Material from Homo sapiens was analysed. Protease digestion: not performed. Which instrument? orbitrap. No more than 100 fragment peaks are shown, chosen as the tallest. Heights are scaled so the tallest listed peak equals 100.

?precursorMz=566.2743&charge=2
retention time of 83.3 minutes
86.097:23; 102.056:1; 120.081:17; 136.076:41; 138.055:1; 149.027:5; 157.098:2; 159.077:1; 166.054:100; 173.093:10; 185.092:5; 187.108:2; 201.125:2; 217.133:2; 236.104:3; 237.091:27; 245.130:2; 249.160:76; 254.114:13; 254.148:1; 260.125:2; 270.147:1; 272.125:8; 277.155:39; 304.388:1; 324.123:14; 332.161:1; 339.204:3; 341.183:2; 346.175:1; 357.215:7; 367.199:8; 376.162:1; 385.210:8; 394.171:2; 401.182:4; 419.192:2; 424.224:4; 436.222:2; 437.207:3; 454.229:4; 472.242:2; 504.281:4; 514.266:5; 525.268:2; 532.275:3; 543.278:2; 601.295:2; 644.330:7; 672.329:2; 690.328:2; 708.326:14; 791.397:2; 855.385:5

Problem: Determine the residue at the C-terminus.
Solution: Methionine (M)

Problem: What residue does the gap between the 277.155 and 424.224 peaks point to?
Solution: For a gap of 147.069, the match is phenylalanine (F), with residue mass 147.068.

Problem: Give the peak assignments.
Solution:
86.10  imm L/I
102.06  y1-CH4SO
120.08  imm F
136.08  imm Y
157.10  int PS-CO
159.08  int SA
166.05  y1
173.09  y2-CH4SO
185.09  int PS
201.13  int SI
217.13  int FP-CO
237.09  y2
245.13  int FP
249.16  a2
254.11  int PSS-H2O
260.13  y3-CH4SO
272.13  int PSS
277.16  b2
324.12  y3
332.16  int FPS
385.21  int PSSI
419.19  y4-H2O
424.22  b3
437.21  y4
472.24  int PSSIS
543.28  int PSSISA
644.33  y7-CH4SO
708.33  y7
791.40  y8-CH4SO
855.39  y8

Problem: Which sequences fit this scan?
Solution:
1. YIFPSSISAM(+15.99) (0.99)